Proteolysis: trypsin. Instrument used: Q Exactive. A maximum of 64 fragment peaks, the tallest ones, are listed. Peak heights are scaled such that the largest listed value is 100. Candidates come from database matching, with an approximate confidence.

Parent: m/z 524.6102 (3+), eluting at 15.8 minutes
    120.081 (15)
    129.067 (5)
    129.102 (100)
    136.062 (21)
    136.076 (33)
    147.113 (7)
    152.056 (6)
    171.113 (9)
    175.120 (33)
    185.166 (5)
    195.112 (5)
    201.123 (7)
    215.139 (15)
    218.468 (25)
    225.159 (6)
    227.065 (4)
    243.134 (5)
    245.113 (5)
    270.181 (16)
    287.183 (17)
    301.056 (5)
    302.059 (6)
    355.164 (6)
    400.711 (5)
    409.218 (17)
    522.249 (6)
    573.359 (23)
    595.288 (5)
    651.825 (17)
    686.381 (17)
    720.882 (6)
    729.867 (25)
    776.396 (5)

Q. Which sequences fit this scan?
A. IGVLEQDEDKGGRR 0.99

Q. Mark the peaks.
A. 171.113 is b2, 175.120 is y1, 270.181 is b3, 287.183 is y5^2, 409.218 is y7^2, 522.249 is y9-NH3^2, 573.359 is y5, 595.288 is y10^2, 651.825 is y11^2, 729.867 is y13^2

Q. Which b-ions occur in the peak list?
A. b2 and b3.

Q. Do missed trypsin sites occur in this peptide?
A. 2 missed: after K10 and R13.

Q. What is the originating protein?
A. 40S ribosomal protein S19 (AA0117_g7417, A0A4Q4NC82, Alternaria alternata), residues 110 to 123 (shared; other genes: 1).

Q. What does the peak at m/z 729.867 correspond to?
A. mz=729.867; ion=y13^2; description=the last 13 residues (GVLEQDEDKGGRR), charge 2+